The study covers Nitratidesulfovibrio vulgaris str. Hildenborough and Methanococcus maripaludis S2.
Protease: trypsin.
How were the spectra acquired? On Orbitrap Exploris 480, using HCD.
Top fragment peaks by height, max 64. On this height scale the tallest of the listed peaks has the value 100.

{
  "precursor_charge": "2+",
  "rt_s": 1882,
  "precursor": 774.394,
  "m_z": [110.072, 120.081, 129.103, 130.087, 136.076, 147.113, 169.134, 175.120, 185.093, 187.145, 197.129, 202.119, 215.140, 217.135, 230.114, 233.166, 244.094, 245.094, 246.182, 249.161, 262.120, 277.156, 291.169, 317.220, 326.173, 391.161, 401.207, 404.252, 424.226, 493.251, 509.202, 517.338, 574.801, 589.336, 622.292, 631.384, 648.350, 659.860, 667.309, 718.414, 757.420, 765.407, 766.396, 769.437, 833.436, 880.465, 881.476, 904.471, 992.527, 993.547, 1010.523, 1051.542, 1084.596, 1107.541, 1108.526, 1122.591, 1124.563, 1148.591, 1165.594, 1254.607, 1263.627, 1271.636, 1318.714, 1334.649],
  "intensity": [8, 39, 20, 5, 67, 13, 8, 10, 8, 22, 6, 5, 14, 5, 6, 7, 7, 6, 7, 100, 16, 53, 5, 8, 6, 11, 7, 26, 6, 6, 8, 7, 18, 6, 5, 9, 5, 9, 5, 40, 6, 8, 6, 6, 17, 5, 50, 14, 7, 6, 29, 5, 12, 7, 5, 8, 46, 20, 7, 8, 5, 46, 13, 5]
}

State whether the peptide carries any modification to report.
No, none to report.

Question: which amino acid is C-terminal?
K, that is, lysine.

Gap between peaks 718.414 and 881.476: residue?
A difference of 163.062 is observed; it matches tyrosine (Y), residue mass 163.063.

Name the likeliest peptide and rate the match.
YLFNEYSNISAVK
Probability: 99%
Runners-up: none

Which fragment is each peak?
120.081 = imm. F; 129.103 = y1-H2O; 130.087 = y1-NH3; 136.076 = imm. Y; 147.113 = y1; 244.094 = NE internal; 246.182 = y2; 249.161 = a2; 262.120 = FN internal; 277.156 = b2; 317.220 = y3; 391.161 = FNE internal; 404.252 = y4; 424.226 = b3; 517.338 = y5; 631.384 = y6; 667.309 = b5; 718.414 = y7; 881.476 = y8; 1010.523 = y9; 1107.541 = y10-NH3; 1124.563 = y10; 1254.607 = y11-NH3; 1271.636 = y11

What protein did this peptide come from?
4-hydroxy-tetrahydrodipicolinate synthase (dapA, Q6LZP8, Methanococcus maripaludis), residues 148 to 160.